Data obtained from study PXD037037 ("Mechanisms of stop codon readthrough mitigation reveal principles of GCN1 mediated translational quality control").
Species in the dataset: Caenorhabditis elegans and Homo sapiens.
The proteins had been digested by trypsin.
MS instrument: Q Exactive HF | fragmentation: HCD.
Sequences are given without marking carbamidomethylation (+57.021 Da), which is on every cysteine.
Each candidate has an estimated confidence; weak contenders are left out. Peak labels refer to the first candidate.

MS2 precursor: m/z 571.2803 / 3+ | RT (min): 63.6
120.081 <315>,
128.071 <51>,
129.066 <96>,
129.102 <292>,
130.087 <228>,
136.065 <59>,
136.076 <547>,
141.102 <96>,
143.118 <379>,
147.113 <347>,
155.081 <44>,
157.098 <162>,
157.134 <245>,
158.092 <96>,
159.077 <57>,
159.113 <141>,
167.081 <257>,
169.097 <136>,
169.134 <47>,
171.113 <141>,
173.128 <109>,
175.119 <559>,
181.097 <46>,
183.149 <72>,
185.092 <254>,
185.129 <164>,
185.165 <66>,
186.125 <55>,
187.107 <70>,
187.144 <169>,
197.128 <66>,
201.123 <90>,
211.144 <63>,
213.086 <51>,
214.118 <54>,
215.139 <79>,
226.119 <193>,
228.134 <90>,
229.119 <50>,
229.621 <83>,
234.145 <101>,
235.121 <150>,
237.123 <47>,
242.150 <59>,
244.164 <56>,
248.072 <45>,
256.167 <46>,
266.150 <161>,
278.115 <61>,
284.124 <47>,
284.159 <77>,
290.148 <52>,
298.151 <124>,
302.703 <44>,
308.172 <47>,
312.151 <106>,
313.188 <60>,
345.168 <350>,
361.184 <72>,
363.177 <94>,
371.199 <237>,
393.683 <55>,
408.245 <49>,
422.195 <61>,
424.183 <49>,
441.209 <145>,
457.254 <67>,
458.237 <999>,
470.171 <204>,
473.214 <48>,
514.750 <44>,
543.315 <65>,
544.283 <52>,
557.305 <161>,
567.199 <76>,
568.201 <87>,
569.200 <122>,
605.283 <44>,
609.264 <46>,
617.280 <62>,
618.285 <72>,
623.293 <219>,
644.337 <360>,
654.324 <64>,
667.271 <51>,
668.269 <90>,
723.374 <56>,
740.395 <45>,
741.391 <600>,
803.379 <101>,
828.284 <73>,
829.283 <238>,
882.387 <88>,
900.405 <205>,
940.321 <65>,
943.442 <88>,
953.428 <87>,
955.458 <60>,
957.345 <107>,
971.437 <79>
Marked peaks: 175.12 y1; 290.15 y2; 361.18 y3; 181.10 y3++; 458.24 y4; 229.62 y4++; 557.31 y5; 644.34 y6; 741.39 y7; 371.20 y7++; 235.12 b2; 363.18 b3; 623.29 b5; 312.15 b5++; 393.68 b6++; 422.20 b7++; 900.41 b8; 971.44 b9; 158.09 y1-NH3; 441.21 y4-NH3; 723.37 y7-H2O; 618.29 y12-NH3++; 345.17 b3-H2O; 605.28 b5-H2O; 882.39 b8-H2O; 953.43 b9-H2O; 943.44 a9; 129.07 GA internal; 141.10 AP-CO internal; 157.10 PS-CO internal; 159.11 SV-CO internal; 167.08 PS-H2O internal; 169.10 AP internal; 169.13 VP-CO internal; 185.09 PS internal; 187.11 SV internal; 197.13 VP internal; 226.12 PQ internal; 266.15 PSV-H2O internal; 278.12 YGG internal; 284.12 PAN[Deamidated] internal; 284.16 PSV internal; 609.26 PYYGGA internal; 136.08 Imm-Y
ID: HPQPYYGGAPSVPAN[Deamidated]R
P(correct): 0.99
Also possible: none close
Modifications: deamidation on N15
Formula: C77H110N22O23
Theoretical neutral mass: 1710.8114 Da
Cleavages seen: 13 of 15
Protein: PERMeable eggshell (perm-4, O44144)
Protein positions: 91-106
Species: Caenorhabditis elegans